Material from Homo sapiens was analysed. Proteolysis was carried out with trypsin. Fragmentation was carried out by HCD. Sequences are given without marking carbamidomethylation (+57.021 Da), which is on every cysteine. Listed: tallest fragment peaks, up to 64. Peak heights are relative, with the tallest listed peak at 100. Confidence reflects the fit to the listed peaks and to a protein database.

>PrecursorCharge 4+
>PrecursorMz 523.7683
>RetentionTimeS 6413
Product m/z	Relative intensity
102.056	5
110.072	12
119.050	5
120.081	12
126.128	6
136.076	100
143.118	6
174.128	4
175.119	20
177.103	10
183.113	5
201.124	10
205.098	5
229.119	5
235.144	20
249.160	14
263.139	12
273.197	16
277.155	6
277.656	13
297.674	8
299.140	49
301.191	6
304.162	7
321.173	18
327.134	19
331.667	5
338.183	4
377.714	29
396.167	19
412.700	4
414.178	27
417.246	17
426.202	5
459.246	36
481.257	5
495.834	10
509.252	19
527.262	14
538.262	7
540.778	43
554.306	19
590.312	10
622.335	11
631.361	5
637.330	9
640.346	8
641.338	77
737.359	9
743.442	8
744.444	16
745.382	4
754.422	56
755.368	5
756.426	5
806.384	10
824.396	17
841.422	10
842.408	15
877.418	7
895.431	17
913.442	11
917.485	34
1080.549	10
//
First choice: EFHLLDSAVYYLSHLER (confident)
Modified residues: none; Monoisotopic mass: 2091.0425 Da; Mass error: +0.7 ppm; Bond coverage: 14 of 16; Protein match: Guanine nucleotide-binding protein subunit alpha-15 (GNA15, P30679); Taxon: Homo sapiens; Order not fixed by the main ion series: E1-H3
Annotated peaks:
a1	102.056
immonium H	110.072
immonium F	120.081
immonium Y	136.076
y1	175.119
internal LS-H2O	183.113
internal LS	201.124
internal LD	229.119
internal VY-CO	235.144
internal YL-CO	249.160
internal VY	263.139
internal YL	277.155
y4++	277.656
internal YY-CO	299.140
y2	304.162
y5++	321.173
internal YY	327.134
internal LSH	338.183
y6++	377.714
b3-H2O	396.167
b7-H2O++	412.700
b3	414.178
y3	417.246
internal VYY	426.202
y7++	459.246
b4-H2O	509.252
b4	527.262
y8++	540.778
y4	554.306
y9++	590.312
b5-H2O	622.335
b5	640.346
y5	641.338
b6-H2O	737.359
y6	754.422
b6	755.368
b7-H2O	824.396
b7	842.408
b8-H2O	895.431
b8	913.442
y7	917.485
y8	1080.549